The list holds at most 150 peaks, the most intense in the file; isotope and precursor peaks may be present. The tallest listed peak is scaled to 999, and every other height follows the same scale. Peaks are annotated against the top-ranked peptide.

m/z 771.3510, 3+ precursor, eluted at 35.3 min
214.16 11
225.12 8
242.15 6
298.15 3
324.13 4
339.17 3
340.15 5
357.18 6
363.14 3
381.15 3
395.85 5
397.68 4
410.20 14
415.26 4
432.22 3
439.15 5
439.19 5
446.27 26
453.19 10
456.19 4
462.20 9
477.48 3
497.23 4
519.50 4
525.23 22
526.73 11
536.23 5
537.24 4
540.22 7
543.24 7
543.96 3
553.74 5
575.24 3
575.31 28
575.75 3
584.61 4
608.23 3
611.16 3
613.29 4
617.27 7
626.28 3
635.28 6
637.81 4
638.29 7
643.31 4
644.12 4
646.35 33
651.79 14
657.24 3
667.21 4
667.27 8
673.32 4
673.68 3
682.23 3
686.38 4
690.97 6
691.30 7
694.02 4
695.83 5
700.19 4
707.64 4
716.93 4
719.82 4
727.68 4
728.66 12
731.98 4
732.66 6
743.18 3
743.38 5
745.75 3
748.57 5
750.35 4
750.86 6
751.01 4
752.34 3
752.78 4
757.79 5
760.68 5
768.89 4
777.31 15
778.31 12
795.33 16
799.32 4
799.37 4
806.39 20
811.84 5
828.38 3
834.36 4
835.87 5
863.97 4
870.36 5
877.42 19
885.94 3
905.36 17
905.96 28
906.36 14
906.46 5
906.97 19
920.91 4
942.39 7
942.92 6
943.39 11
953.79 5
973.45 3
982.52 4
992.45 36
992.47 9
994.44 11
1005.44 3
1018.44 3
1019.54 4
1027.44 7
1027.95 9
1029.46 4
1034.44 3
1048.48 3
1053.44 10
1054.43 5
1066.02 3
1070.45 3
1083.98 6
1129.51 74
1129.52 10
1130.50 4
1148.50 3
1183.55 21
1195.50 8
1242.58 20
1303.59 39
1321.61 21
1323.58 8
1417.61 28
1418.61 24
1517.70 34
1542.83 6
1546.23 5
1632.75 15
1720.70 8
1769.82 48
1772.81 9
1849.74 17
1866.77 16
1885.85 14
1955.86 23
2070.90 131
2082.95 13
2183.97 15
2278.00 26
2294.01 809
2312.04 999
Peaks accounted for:
214.16 → a_2
225.12 → b_2-NH3
242.15 → b_2
339.17 → b_3-H2O
340.15 → b_3-NH3
357.18 → b_3
410.20 → b_4-H2O
446.27 → y_4
453.19 → b_8-H2O²⁺
462.20 → b_8²⁺
525.23 → b_5-H2O
526.73 → b_9-H2O²⁺
543.24 → b_5
575.31 → y_5
613.29 → y_11-NH3²⁺
646.35 → y_6
651.79 → b_11-H2O²⁺
690.97 → y_18³⁺
691.30 → y_18³⁺ iso1
728.66 → y_19³⁺
750.35 → y_13-H2O²⁺
750.86 → y_13-NH3²⁺
777.31 → b_7-H2O
778.31 → b_7-H2O iso1
795.33 → b_7
806.39 → y_7
877.42 → y_8
905.36 → b_8-H2O
906.36 → b_8-H2O iso1
942.92 → y_16²⁺
992.45 → y_9
1027.44 → y_18-NH3²⁺
1027.95 → y_18-NH3²⁺ iso1
1053.44 → b_9-NH3
1070.45 → b_9
1083.98 → y_19-NH3²⁺
1129.51 → y_10
1130.50 → y_10 iso1
1183.55 → b_10
1242.58 → y_11
1303.59 → b_11-NH3
1417.61 → b_12-H2O
1418.61 → b_12-H2O iso1
1517.70 → y_13
1632.75 → y_14
1720.70 → b_15-NH3
1769.82 → y_15
1849.74 → b_16-NH3
1866.77 → b_16
1955.86 → y_17
2070.90 → y_18
2183.97 → y_19
2312.04 → p
Top candidate: QLDADHDQFLHDAC[+57.0215]AELASR [confident, 99%]
PTMs: carbamidomethylation on C14 | Bond coverage: 16 of 19 | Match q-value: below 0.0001 | Protein: Cobalt-zinc-cadmium resistance protein czcD (czcD, A0A0H3C394) | Neutral mass: 2311.031 Da | Order not shown by the fragments: L17-R20

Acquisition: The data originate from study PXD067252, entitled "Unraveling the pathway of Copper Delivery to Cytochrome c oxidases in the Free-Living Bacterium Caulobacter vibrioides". The material is from Caulobacter vibrioides NA1000. The sample: strain: NA1000; material: whole cells. Enzyme used for proteolysis: trypsin. The experiment used timsTOF Pro as its mass spectrometer.